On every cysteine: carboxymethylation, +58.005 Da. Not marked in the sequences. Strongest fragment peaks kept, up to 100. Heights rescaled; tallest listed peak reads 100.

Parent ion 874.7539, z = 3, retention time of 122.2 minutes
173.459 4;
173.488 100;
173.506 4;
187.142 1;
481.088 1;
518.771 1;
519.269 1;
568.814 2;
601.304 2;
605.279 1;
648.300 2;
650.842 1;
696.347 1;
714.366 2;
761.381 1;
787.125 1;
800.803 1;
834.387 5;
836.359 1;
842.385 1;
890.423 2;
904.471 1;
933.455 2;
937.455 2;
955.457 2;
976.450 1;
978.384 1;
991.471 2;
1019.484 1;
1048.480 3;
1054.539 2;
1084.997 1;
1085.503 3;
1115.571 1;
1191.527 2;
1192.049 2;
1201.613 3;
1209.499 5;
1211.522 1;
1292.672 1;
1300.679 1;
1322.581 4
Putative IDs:
1. TLEQELPGSVFVLCDVTQEDDVK - probable
Elemental formula: C113H180N26O43S
Precursor error: -0.7 ppm
Matched intensity: 16%
Bond coverage: 9 of 22
Protein: Branched-chain-amino-acid aminotransferase, mitochondrial (BCAT2, A0A8D1P2D0)
Species: Sus scrofa
Neutral mass: 2621.240 Da
Stretches of unproven order: T1-L6, P7-V10, T17-Q18, E19-K23
Ions assigned: 1209.499 y10, 834.387 y7, 1322.581 y11, 1201.613 b11, 1048.480 y9, 714.366 b6, 1054.539 b10, 933.455 y8, 605.279 y5, 187.142 a2, 1300.679 b12

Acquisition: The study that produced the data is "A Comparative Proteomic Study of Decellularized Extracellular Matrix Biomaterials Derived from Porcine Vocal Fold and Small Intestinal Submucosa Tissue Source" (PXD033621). The sample analysed here came from Sus scrofa. The sample: material: vocal fold; treatment: native (not decellularized). Protein cleavage by trypsin. Spectra from Orbitrap Fusion.